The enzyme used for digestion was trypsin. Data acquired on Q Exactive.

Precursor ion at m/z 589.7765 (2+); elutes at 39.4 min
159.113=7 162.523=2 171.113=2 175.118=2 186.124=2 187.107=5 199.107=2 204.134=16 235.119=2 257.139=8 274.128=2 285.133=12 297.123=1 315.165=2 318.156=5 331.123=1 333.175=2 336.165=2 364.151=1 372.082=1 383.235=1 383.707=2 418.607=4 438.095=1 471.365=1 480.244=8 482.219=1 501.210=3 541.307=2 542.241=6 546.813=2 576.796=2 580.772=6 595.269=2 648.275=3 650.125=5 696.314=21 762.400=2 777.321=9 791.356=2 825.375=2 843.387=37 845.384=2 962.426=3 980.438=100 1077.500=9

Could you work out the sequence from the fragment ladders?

Precursor: m/z 589.7765; charge: 2+; neutral mass: 1177.538 Da.

With water plus a proton (19.018) as the starting point, the y ladder from the C-terminus reads:
y2 204.134: +185.116 = perhaps G + K (order unknown)
y3 333.175: +129.041 = E
y4 480.244: +147.069 = F
y5 595.269: +115.025 = D
y6 696.314: +101.045 = T
y7 843.387: +147.073 = F
y8 980.438: +137.051 = H
y9 1077.500: +97.062 = P
Difference between MH+ and the last y ion: 101.05 = T

The b ladder begins at 1.007 (a proton) and is read from the N-terminus:
b2 199.107: +198.100 = perhaps P + T (order unknown)
b3 336.165: +137.058 = H

The steps fix TPHFTDFE[gap 185.116], where a mass stands for residues that they leave open.

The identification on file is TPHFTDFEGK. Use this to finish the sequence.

The gap of 185.116 is GK, calculated 185.116.
Calculated mass 1177.540 Da; observed 1177.538 Da.

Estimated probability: 99%
Peak annotations:
204.134  y2
333.175  y3
480.244  y4
595.269  y5
696.314  y6
843.387  y7
980.438  y8
1077.500  y9
199.107  b2
336.165  b3
186.124  y2-H2O
187.107  y2-NH3
315.165  y3-H2O
825.375  y7-H2O
962.426  y8-H2O
482.219  y8-NH3++
318.156  b3-H2O
171.113  a2
580.772  prec-H2O++
235.119  internal PH
257.139  internal HF-CO
285.133  internal HF
364.151  internal FTD
501.210  internal HFTD